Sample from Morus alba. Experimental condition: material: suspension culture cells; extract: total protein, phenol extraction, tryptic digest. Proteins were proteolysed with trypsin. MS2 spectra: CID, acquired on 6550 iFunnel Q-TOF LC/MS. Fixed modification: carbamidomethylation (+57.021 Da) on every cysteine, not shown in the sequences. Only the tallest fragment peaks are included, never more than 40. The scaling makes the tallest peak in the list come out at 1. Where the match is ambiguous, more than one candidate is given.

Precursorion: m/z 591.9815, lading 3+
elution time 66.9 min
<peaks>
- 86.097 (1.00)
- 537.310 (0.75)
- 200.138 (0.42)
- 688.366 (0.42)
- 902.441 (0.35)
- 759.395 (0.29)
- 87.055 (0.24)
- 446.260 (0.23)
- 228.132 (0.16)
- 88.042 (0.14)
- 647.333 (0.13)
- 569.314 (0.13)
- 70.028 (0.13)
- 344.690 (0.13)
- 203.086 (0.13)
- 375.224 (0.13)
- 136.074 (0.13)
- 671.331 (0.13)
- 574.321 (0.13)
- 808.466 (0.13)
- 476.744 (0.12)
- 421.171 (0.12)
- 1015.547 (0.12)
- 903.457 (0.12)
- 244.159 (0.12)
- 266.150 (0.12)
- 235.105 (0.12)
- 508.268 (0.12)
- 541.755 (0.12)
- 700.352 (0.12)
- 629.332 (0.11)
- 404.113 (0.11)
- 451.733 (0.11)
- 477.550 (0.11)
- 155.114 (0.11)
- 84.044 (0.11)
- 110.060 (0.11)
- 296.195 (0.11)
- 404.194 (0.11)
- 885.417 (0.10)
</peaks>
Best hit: NIIHFYNLANQAVEK (99%)
Formula: C81H124N22O23 | Calculated mass: 1772.9210 Da | Precursor mass error: +1.0 ppm | Share of listed intensity explained: 58% | Bonds covered: 7 of 14 | Protein: V-type proton ATPase catalytic subunit A (L484_003800, W9S238) | Location: 546-560 | Measured neutral mass: 1772.923 Da
Fragment annotation:
84.044	Imm-E-H2O
86.097	Imm-L/I
87.055	a1
136.074	Imm-Y
200.138	a2
228.132	b2
344.690	y6 2+
375.224	y3
446.260	y4
451.733	b7 2+
508.268	b8 2+
574.321	y5
671.331	y6-NH3
688.366	y6
700.352	b12 2+
759.395	y7
885.417	b7-NH3
902.441	b7
1015.547	b8